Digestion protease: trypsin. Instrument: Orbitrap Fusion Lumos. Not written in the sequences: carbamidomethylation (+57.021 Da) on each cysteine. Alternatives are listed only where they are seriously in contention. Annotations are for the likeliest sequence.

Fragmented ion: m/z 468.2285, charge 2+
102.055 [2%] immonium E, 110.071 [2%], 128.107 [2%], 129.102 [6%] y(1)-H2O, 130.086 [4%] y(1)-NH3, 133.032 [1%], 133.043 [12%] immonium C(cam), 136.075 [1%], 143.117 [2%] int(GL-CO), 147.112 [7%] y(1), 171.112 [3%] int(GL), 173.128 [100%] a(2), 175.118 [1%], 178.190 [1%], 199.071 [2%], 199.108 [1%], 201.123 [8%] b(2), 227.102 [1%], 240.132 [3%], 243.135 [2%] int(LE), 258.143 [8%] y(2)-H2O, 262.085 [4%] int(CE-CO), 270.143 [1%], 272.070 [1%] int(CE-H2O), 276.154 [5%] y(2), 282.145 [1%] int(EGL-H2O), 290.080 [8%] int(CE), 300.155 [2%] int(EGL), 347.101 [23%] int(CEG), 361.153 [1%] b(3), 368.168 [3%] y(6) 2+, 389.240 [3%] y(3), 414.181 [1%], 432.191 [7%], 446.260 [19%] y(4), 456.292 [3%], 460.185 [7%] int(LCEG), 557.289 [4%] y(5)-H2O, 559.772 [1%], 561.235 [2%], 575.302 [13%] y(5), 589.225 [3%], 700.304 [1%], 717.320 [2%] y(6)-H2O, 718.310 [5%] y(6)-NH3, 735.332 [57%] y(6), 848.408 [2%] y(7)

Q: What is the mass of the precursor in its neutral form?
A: 934.442 Da, where the mass equals 2 times (m/z − 1.00728).

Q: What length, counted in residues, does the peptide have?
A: Residues: 8.

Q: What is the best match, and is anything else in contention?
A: SLCEGLEK - confident